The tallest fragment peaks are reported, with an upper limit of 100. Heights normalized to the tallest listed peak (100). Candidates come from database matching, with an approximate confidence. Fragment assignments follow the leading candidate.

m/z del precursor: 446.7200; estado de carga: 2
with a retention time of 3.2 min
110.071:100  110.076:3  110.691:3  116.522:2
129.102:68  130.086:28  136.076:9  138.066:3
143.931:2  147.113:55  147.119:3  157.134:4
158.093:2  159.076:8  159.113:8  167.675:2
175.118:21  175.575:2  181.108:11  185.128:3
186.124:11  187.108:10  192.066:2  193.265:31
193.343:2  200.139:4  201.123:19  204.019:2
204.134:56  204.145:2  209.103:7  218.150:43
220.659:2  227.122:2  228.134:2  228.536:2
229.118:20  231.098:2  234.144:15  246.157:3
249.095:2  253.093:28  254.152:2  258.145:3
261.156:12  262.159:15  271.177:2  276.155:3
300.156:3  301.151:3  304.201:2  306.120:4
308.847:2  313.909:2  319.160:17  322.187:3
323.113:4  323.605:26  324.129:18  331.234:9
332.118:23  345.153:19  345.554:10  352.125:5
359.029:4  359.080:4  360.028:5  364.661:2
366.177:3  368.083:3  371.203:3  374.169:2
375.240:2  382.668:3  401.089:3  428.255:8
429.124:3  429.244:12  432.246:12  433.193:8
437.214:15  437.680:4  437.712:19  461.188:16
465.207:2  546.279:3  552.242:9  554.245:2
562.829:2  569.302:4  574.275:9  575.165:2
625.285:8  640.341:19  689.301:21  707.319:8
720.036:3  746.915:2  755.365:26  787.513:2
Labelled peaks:
147.113: y1
204.134: y2
319.160: y3
432.246: y4
569.302: y5
640.341: y6
755.365: y7
253.093: b2
324.129: b3
461.188: b4
231.098: b4^2
574.275: b5
689.301: b6
345.153: b6^2
129.102: y1-H2O
130.086: y1-NH3
186.124: y2-H2O
187.108: y2-NH3
301.151: y3-H2O
306.120: b3-H2O
364.661: b7-H2O^2
433.193: a4
546.279: a5
437.712: precursor-H2O^2
181.108: int. AH-CO
201.123: int. LN[+0.9840]-CO
209.103: int. AH
229.118: int. LN[+0.9840]
322.187: int. AHL
366.177: int. HLN[+0.9840]
437.214: int. DAHL
110.071: imm H
Suggested sequence: HDAHLN[+0.9840]GK
Conf.: 99%
Molecular formula: C37H57N13O13
Monoisotopic mass: 891.4199 Da
Precursor mass error: +6.2 ppm
Organism: Homo sapiens
Residues the ladder does not order: none

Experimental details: The sample analysed here came from Homo sapiens. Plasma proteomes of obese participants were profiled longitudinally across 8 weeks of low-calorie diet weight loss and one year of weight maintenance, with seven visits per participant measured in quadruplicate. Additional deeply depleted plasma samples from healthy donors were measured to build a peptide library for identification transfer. Sample conditions: material: blood plasma; clinical group: obesity; extract: undepleted plasma digest. The digesting enzyme was trypsin. Fragmentation = HCD.